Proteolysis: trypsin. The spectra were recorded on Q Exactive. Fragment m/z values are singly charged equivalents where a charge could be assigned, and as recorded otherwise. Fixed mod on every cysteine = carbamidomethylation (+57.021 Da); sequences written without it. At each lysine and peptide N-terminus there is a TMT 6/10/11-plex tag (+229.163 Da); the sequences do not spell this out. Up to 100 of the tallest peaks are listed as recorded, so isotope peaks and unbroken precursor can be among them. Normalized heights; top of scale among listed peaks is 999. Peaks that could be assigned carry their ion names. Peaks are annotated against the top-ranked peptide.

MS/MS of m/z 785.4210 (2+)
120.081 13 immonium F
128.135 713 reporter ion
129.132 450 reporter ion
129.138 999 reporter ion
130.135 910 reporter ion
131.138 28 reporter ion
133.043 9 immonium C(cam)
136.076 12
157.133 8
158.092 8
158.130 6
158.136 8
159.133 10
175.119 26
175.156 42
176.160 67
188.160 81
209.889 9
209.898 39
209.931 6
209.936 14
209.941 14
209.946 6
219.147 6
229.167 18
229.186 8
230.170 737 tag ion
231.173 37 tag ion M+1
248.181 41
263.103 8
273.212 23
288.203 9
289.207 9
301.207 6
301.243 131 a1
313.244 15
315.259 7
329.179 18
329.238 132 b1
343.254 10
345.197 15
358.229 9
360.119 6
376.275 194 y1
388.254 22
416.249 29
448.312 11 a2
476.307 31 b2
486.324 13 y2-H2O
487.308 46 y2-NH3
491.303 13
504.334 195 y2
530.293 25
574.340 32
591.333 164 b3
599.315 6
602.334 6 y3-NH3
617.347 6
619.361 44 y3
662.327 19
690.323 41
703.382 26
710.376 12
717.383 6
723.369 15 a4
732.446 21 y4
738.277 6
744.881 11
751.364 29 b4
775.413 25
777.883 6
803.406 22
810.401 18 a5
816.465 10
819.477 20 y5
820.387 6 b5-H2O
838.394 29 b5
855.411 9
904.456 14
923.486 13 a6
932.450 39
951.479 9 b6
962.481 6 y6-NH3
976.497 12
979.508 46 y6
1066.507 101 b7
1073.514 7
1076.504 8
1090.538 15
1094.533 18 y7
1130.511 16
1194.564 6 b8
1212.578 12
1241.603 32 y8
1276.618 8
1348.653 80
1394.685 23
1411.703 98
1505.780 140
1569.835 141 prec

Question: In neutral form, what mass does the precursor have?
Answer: Neutral mass = 2 × (m/z − 1.00728) = 1568.827 Da.

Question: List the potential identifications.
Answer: VFDCSLDQK (99%)